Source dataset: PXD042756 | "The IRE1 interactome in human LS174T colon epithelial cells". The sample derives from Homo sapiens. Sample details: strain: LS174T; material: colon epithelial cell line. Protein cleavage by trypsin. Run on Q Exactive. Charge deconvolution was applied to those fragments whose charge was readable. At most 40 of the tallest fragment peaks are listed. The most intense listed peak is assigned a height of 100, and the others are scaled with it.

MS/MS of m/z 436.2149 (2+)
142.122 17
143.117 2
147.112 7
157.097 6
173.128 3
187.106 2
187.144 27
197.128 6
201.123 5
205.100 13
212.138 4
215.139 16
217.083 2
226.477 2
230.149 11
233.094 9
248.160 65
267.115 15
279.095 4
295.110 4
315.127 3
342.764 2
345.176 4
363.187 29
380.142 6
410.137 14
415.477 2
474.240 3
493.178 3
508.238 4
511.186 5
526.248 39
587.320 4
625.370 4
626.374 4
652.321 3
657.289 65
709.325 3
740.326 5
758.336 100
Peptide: ITMYDTK
Match confidence: 99%
Formula: C38H62N8O13S; Calculated monoisotopic mass: 870.4157 Da; Mass error: -0.5 ppm; Bond coverage: 6 of 6; From protein: Serine/threonine-protein kinase/endoribonuclease IRE1 (ERN1, O75460); Species: Homo sapiens; Peptide ends: one end was not made by the enzyme; Stretches of unproven order: none
Labelled peaks: 758.336 = y6 | 657.289 = y5 | 248.160 = y2 | 526.248 = y4 | 363.187 = y3 | 187.144 = a2 | 215.139 = b2 | 267.115 = internal MY-CO | 410.137 = internal MYD | 205.100 = internal TM-CO | 230.149 = y2-H2O | 233.094 = internal TM | 147.112 = y1 | 380.142 = internal YDT | 197.128 = b2-H2O | 740.326 = y6-H2O | 511.186 = internal TMYD | 295.110 = internal MY | 508.238 = y4-H2O | 279.095 = internal YD | 345.176 = y3-H2O | 217.083 = internal DT